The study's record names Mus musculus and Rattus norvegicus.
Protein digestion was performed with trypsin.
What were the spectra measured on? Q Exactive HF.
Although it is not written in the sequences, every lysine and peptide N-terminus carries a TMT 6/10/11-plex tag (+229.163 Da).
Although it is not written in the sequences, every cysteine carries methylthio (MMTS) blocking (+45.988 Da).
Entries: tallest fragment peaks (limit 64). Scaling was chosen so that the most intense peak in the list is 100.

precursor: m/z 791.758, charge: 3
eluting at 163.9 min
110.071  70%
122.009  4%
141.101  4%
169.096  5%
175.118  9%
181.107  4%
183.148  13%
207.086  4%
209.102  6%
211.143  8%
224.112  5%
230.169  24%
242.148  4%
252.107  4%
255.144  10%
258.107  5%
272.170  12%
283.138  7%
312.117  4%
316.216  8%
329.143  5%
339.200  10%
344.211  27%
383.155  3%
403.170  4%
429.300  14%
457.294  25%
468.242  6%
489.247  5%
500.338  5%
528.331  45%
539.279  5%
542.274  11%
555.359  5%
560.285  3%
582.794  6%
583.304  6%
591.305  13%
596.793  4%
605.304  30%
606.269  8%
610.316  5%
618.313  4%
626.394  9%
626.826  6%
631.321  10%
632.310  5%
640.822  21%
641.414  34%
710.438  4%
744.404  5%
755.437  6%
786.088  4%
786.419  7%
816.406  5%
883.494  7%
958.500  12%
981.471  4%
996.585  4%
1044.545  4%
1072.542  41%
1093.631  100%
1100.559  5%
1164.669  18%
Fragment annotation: y10+ = 1093.631 | immonium H = 110.071 | b3+ = 528.331 | b8+ = 1072.542 | b4+ = 641.414 | b9++ = 605.304 | b1+ = 344.211 | b2+ = 457.294 | cleaved tag = 230.169 | b10++ = 640.822 | y11+ = 1164.669 | a2+ = 429.300 | internal PL-CO = 183.148 | b7+ = 958.500 | y2+ = 272.170 | internal PLQ = 339.200 | y2-NH3+ = 255.144 | y6+ = 626.394 | y1+ = 175.118 | a1+ = 316.216 | internal PL = 211.143 | precursor-NH3+++ 13C = 786.419 | internal PAN = 283.138 | y8+ = 883.494 | y7+ = 755.437 | internal HA = 209.102 | internal PLQE = 468.242 | internal QE = 258.107 | internal PA = 169.096 | b10-NH3++ = 632.310 | a3+ = 500.338 | internal NH-CO = 224.112 | internal PLQEA = 539.279 | internal QEA = 329.143 | internal PLQEAA = 610.316 | y5+ = 555.359 | precursor-NH3+++ = 786.088 | b9-NH3++ = 596.793 | y9+ = 996.585 | a8+ = 1044.545 | internal LQ = 242.148 | internal HA-CO = 181.107 | internal PA-CO = 141.101 | internal NH = 252.107
Ranked matches:
1. NLALCPANHAPLQEAAVIPR | high, 99%
Chemical formula: C101[13C]4H174N29[15N]O28S2
Calculated mass: 2372.2660 Da
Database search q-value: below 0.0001
Order taken from the database: C5-A7, A16-I18